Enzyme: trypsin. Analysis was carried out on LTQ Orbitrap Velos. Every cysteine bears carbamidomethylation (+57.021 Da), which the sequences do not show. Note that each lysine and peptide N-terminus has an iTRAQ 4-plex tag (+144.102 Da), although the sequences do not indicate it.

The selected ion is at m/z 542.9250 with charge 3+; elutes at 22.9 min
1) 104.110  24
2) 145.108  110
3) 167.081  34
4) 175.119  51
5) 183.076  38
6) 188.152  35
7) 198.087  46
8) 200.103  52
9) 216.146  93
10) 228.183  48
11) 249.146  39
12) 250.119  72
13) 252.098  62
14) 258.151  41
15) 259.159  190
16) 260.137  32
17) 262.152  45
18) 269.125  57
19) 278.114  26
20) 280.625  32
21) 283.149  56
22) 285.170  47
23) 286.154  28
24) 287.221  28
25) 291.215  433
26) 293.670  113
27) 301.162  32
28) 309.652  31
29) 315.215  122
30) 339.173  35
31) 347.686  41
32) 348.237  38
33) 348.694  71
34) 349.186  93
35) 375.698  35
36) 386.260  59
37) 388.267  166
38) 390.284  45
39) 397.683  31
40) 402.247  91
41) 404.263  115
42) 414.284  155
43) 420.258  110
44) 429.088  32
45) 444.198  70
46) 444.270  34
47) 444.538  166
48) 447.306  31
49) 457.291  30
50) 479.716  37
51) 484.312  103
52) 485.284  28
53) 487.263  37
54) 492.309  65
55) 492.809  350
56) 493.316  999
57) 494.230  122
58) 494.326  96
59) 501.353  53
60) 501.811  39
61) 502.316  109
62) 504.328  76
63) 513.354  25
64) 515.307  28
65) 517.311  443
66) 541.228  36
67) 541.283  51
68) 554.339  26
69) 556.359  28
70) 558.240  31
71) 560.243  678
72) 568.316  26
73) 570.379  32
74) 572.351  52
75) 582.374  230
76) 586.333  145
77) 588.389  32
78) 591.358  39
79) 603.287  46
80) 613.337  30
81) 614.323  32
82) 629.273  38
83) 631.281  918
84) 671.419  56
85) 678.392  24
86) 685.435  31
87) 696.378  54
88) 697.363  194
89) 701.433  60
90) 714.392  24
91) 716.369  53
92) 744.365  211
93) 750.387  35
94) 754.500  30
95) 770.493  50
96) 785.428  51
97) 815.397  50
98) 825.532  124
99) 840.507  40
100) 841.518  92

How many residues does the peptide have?
Residue count: 12.

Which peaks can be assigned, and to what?
y1 at 291.215, y2 at 420.258, y3 at 517.311, y3++ at 259.159, b1 at 260.137, b4 at 560.243, b5 at 631.281, b6 at 744.365, b7 at 815.397, y2-H2O at 402.247, y4-H3PO4 at 586.333, y4-H3PO4++ at 293.670, y5-H3PO4 at 714.392, y5-H2O++ at 397.683, y6-H3PO4 at 785.428, y8-H3PO4++ at 485.284, a5 at 603.287, a6 at 716.369, tag ion at 145.108

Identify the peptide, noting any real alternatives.
DGQDAIAQS[Phospho]PEK, 99%

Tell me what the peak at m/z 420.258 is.
mz=420.258; ion=y2; description=the last 2 residues (EK), charge 1+

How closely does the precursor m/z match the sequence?
The m/z should be 542.9253 in theory, so the error is -0.6 ppm.

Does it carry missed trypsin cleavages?
Missed cleavages: none.

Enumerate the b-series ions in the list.
b1, b4, b5, b6 and b7.